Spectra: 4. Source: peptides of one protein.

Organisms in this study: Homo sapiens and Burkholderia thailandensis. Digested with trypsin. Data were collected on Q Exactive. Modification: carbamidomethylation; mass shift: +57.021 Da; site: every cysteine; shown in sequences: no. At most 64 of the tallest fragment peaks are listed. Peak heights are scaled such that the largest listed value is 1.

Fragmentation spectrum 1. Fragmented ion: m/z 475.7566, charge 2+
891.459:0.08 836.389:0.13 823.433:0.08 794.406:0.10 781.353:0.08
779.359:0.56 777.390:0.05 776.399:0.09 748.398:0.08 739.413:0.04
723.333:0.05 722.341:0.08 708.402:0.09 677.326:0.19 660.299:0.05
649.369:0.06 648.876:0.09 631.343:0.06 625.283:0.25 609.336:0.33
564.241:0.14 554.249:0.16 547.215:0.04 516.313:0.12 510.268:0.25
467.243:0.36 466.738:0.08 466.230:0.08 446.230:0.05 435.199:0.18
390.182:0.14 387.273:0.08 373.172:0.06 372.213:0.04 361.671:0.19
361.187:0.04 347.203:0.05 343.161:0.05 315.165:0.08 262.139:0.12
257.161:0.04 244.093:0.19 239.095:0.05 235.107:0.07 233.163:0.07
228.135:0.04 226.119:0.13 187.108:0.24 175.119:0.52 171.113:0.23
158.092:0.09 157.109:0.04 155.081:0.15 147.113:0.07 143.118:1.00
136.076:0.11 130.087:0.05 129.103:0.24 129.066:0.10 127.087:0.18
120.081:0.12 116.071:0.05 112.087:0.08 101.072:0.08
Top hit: RYDELVR, 99%
Fragment annotation: {"R-NH3 immonium": 112.09, "Y immonium": 136.08, "y1-H2O": 157.11, "y1-NH3": 158.09, "y1": 175.12, "y2-NH3": 257.16, "y3": 387.27, "b3": 435.20, "parent-NH3^2+": 467.24, "y4": 516.31, "b4-NH3": 547.22, "b4": 564.24, "y5": 631.34, "b5-NH3": 660.30, "b5": 677.33, "a6": 748.40, "b6": 776.40, "y6": 794.41}

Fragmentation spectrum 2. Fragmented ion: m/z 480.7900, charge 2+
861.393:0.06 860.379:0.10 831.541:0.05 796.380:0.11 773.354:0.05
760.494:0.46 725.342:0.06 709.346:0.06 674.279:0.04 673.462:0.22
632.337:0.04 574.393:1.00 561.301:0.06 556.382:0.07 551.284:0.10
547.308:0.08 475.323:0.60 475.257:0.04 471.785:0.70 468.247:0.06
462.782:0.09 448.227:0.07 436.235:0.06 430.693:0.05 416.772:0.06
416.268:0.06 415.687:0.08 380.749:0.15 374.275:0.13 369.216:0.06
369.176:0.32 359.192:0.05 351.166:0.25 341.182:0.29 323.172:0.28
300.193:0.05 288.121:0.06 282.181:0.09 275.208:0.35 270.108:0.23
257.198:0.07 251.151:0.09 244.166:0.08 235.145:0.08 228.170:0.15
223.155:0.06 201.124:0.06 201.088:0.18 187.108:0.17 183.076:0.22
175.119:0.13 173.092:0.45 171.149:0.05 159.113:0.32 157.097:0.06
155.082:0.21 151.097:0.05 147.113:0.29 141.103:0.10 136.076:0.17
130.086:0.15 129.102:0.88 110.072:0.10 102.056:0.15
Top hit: EASVVTVKK, 99%
Fragment annotation: {"a1": 102.06, "y1-H2O": 129.10, "y1-NH3": 130.09, "y1": 147.11, "internal SV-CO": 159.11, "a2": 173.09, "b2-H2O": 183.08, "internal SV": 187.11, "b2": 201.09, "internal VT": 201.12, "internal VK": 228.17, "y2-H2O": 257.20, "b3-H2O": 270.11, "y2": 275.21, "internal VVT-H2O": 282.18, "b3": 288.12, "internal VVT": 300.19, "b4-H2O": 369.18, "y3": 374.28, "y7^2+": 380.75, "y8^2+": 416.27, "y8^2+ M+1": 416.77, "b5-H2O": 468.25, "parent-H2O^2+": 471.79, "y4": 475.32, "y5-H2O": 556.38, "y5": 574.39, "y6": 673.46, "y7": 760.49, "y8": 831.54}

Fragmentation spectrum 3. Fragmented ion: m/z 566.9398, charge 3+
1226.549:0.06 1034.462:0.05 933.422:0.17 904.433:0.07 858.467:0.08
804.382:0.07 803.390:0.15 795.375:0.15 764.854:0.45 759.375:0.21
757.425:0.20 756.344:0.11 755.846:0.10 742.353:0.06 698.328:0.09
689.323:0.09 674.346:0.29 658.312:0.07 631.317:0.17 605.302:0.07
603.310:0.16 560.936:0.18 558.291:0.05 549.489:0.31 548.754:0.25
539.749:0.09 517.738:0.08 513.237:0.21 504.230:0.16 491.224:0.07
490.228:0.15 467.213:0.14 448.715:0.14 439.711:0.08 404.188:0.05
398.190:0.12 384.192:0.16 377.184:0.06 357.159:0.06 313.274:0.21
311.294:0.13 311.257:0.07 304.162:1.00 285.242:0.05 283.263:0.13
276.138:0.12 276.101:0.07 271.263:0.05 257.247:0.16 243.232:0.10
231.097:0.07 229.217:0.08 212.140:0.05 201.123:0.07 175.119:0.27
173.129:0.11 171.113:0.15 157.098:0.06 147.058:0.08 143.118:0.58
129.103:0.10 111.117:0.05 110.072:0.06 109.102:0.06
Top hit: AVSERDHTEALADER, 99%
Fragment annotation: {"H immonium": 110.07, "a2": 143.12, "b2": 171.11, "y1": 175.12, "internal TE": 231.10, "y2": 304.16, "b7^2+": 398.19, "b8-H2O^2+": 439.71, "b8^2+": 448.72, "y4": 490.23, "b9-H2O^2+": 504.23, "b9^2+": 513.24, "b10-H2O^2+": 539.75, "b10^2+": 548.75, "parent-H2O^3+": 560.94, "y5": 603.31, "b11^2+": 605.30, "b6": 658.31, "y6": 674.35, "b13-H2O^2+": 689.32, "b13^2+": 698.33, "y13-H2O^2+": 755.85, "y13-NH3^2+": 756.34, "y13^2+": 764.85, "b7": 795.38, "y7": 803.39, "y8": 904.43}

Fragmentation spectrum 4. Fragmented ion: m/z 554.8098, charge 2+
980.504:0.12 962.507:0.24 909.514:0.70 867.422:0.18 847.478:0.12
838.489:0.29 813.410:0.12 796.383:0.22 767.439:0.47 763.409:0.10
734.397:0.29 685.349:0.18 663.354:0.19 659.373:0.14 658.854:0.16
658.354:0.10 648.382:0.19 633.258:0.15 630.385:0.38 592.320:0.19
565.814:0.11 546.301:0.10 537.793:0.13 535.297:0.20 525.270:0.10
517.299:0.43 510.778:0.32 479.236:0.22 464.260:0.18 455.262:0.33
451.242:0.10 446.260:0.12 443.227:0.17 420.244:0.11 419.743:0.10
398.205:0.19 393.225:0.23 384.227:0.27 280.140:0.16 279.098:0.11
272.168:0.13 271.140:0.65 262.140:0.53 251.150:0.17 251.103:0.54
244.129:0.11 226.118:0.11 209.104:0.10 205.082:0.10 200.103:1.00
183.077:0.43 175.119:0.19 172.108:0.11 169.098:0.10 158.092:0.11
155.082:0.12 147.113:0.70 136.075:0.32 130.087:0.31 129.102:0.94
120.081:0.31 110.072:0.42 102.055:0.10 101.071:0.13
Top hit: AQAAHLAALDK, 99%
Fragment annotation: {"Q immonium": 101.07, "H immonium": 110.07, "y1-H2O": 129.10, "y1-NH3": 130.09, "y1": 147.11, "a2": 172.11, "b2-NH3": 183.08, "b2": 200.10, "internal AH": 209.10, "y2-H2O": 244.13, "internal HL": 251.15, "y2": 262.14, "b3": 271.14, "internal AAH": 280.14, "y7^2+": 384.23, "internal AAHL": 393.23, "y8^2+": 419.74, "y4": 446.26, "a5": 451.24, "y9^2+": 455.26, "b5": 479.24, "y10-NH3^2+": 510.78, "y5": 517.30, "parent-NH3^2+": 546.30, "b6": 592.32, "y6": 630.39, "b7": 663.35, "b8": 734.40, "y7": 767.44, "b9": 847.48, "y9": 909.51, "b10": 962.51}

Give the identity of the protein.
Efflux transporter, RND family, MFP subunit (C7S16_0568, A0AAW9D6V6, Burkholderia thailandensis).

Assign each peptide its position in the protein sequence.
EASVVTVKK (39-47), AQAAHLAALDK (115-125), RYDELVR (128-134), AVSERDHTEALADER (137-151).

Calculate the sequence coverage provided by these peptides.
Residues covered: 42; residues in the protein: 399; coverage: 11%.